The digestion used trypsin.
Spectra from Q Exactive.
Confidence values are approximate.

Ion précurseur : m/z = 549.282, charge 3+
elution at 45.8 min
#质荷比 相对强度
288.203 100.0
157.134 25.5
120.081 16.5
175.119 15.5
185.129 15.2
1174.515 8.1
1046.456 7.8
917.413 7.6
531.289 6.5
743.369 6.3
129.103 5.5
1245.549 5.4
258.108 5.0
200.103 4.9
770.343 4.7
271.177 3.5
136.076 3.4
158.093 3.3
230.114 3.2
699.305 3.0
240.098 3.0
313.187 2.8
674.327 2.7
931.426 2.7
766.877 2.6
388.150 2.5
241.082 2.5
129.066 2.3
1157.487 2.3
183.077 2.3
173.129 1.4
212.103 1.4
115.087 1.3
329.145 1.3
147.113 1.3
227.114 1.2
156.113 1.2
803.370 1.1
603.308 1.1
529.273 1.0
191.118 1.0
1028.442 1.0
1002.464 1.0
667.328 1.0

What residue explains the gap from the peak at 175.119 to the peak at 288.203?
The residue matching the gap of 113.084 is leucine or isoleucine (L/I), residue mass 113.084.

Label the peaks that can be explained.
[(120.081, "Imm-F"), (157.134, "a2"), (158.093, "y1-NH3"), (175.119, "y1"), (185.129, "b2"), (200.103, "AQ internal"), (230.114, "QE-CO internal"), (240.098, "QE-H2O internal"), (258.108, "QE internal"), (271.177, "y2-NH3"), (288.203, "y2"), (313.187, "b3"), (329.145, "AQE internal"), (529.273, "y9 2+"), (531.289, "y4"), (667.328, "y11 2+"), (743.369, "y6"), (766.877, "y13 2+")]

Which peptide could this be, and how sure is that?
LAQEFASRPDQDIR
Reliability: 99%

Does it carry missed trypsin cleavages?
Missed sites: 0.

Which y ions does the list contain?
y1, y2, y4, y6, y9, y11 and y13.

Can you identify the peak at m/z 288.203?
At m/z 288.203: y2, corresponding to the last 2 residues (IR), charge 1+.